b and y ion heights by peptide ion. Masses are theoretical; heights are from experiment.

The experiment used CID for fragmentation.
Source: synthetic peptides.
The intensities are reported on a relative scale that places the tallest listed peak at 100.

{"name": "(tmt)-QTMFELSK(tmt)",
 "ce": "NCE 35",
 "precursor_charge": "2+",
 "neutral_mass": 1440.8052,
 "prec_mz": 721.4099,
 "peakList": [[358.23,44,"b1"],[376.28,24,"y1"],[426.76,3,"y5++"],[459.28,33,"b2"],[463.31,44,"y2"],[576.39,74,"y3"],[590.32,41,"b3"],[705.43,44,"y4"],[737.39,26,"b4"],[852.50,74,"y5"],[866.43,81,"b5"],[979.51,40,"b6"],[983.54,49,"y6"],[1066.54,26,"b7"],[1084.59,100,"y7"]]}

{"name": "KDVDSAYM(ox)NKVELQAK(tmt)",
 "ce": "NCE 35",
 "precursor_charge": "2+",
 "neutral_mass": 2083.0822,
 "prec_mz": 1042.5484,
 "peakList": [[343.20,2,"b3"],[376.28,37,"y1"],[447.31,1,"y2"],[458.22,29,"b4"],[463.70,2,"b8++"],[545.26,28,"b5"],[575.37,11,"y3"],[579.86,1,"y8++"],[584.77,3,"b10++"],[616.29,3,"b6"],[634.30,4,"b11++"],[653.37,3,"y9++"],[688.46,4,"y4"],[698.82,2,"b12++"],[734.91,4,"y10++"],[755.37,4,"b13++"],[770.42,4,"y11++"],[779.36,25,"b7"],[813.94,5,"y12++"],[817.50,3,"y5"],[819.40,6,"b14++"],[854.91,49,"b15++"],[871.45,11,"y13++"],[916.57,17,"y6"],[920.99,6,"y14++"],[926.39,11,"b8"],[978.50,100,"y15++"],[1158.70,1,"y8"],[1168.53,2,"b10"],[1267.60,1,"b11"],[1305.74,21,"y9"],[1396.64,2,"b12"],[1539.84,13,"y11"],[1626.87,21,"y12"],[1708.82,11,"b15"],[1741.90,5,"y13"],[1840.97,4,"y14"]]}

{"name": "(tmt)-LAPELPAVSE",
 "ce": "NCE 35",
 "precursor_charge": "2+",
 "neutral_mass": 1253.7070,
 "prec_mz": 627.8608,
 "peakList": [[235.09,15,"y2"],[334.16,4,"y3"],[343.25,1,"b1"],[414.29,5,"b2"],[502.25,41,"y5"],[511.34,100,"b3"],[615.33,4,"y6"],[640.39,4,"b4"],[753.47,59,"b5"],[841.43,5,"y8"],[912.47,2,"y9"],[921.56,15,"b7"],[1020.63,37,"b8"],[1107.66,1,"b9"]]}

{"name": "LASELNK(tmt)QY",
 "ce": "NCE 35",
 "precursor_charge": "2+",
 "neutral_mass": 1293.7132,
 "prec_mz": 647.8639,
 "peakList": [[272.16,3,"b3"],[310.14,21,"y2"],[391.22,2,"y4++"],[401.20,13,"b4"],[447.77,9,"y5++"],[493.30,20,"b7++"],[512.29,6,"y6++"],[514.29,21,"b5"],[555.80,66,"y7++"],[557.33,100,"b8++"],[591.32,9,"y8++"],[628.33,13,"b6"],[667.40,31,"y3"],[781.44,63,"y4"],[894.52,25,"y5"],[985.59,72,"b7"],[1023.57,5,"y6"],[1110.60,4,"y7"],[1113.65,2,"b8"]]}

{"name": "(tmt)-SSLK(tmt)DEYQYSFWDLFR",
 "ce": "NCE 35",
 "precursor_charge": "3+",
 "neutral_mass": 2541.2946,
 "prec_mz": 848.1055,
 "peakList": [[317.20,3,"b1"],[322.19,1,"y2"],[404.23,4,"b2"],[435.27,46,"y3"],[437.79,7,"b4++"],[442.23,3,"y6++"],[495.31,100,"b5++"],[517.32,3,"b3"],[550.30,7,"y4"],[559.83,38,"b6++"],[631.30,1,"y9++"],[641.36,24,"b7++"],[705.39,61,"b8++"],[712.84,3,"y10++"],[736.38,12,"y5"],[777.36,3,"y11++"],[786.92,33,"b9++"],[830.44,37,"b10++"],[834.87,8,"y12++"],[874.58,2,"b4"],[883.45,13,"y6"],[903.97,22,"b11++"],[970.48,23,"y7"],[989.60,8,"b5"],[997.01,9,"b12++"],[1013.50,8,"y13++"],[1054.52,76,"b13++"],[1070.04,6,"y14++"],[1111.06,10,"b14++"],[1113.56,18,"y15++"],[1118.65,3,"b6"],[1133.54,24,"y8"],[1184.60,25,"b15++"],[1261.60,8,"y9"],[1281.71,4,"b7"],[1409.77,2,"b8"],[1424.66,13,"y10"],[1553.71,25,"y11"],[1668.73,4,"y12"]]}

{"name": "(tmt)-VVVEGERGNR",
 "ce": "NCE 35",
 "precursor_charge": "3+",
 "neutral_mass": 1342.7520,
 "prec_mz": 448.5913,
 "peakList": [[175.12,13,"y1"],[251.65,16,"y4++"],[289.16,3,"y2"],[316.17,8,"y5++"],[329.24,15,"b1"],[344.68,100,"y6++"],[346.18,16,"y3"],[409.20,5,"y7++"],[428.31,57,"b2"],[458.73,4,"y8++"],[499.80,9,"b7++"],[502.28,2,"y4"],[508.27,12,"y9++"],[527.38,34,"b3"],[528.31,13,"b8++"],[585.33,47,"b9++"],[631.33,1,"y5"],[656.42,52,"b4"],[688.35,2,"y6"],[713.44,4,"b5"],[842.48,6,"b6"]]}

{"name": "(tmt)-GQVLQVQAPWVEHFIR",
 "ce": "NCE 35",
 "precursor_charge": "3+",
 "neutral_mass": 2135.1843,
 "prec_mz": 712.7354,
 "peakList": [[287.19,2,"b1"],[288.20,2,"y2"],[400.72,3,"y6++"],[415.25,6,"b2"],[435.27,6,"y3"],[493.76,4,"y7++"],[514.32,40,"b3"],[542.29,100,"y8++"],[572.33,13,"y4"],[577.81,26,"y9++"],[627.40,30,"b4"],[641.84,4,"y10++"],[691.37,7,"y11++"],[701.37,15,"y5"],[755.46,72,"b5"],[800.44,16,"y6"],[851.47,7,"b13++"],[854.53,22,"b6"],[925.00,8,"b14++"],[981.54,13,"b15++"],[982.59,20,"b7"],[986.52,8,"y7"],[1053.63,46,"b8"],[1083.57,94,"y8"],[1154.61,21,"y9"],[1282.67,10,"y10"],[1381.74,3,"y11"]]}

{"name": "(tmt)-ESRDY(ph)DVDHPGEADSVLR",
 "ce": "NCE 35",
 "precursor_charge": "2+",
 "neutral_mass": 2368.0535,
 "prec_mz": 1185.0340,
 "peakList": [[359.21,2,"b1"],[446.24,1,"b2"],[474.30,16,"y4"],[589.33,2,"y5"],[602.35,2,"b3"],[660.37,7,"y6"],[717.37,9,"b4"],[762.32,1,"b10++"],[789.41,2,"y7"],[790.83,1,"b11++"],[826.85,2,"y14++"],[846.43,10,"y8"],[855.35,2,"b12++"],[884.36,2,"y15++"],[890.87,2,"b13++"],[943.48,18,"y9"],[948.39,4,"b14++"],[960.40,3,"b5"],[1005.93,5,"y17++"],[1041.44,2,"b16++"],[1075.43,17,"b6"],[1080.54,100,"y10"],[1097.98,3,"b17++"],[1174.50,1,"b7"],[1195.57,2,"y11"],[1289.52,76,"b8"],[1294.64,16,"y12"],[1409.67,4,"y13"],[1426.58,9,"b9"],[1652.70,4,"y14"],[1709.70,2,"b12"],[1895.76,11,"b14"]]}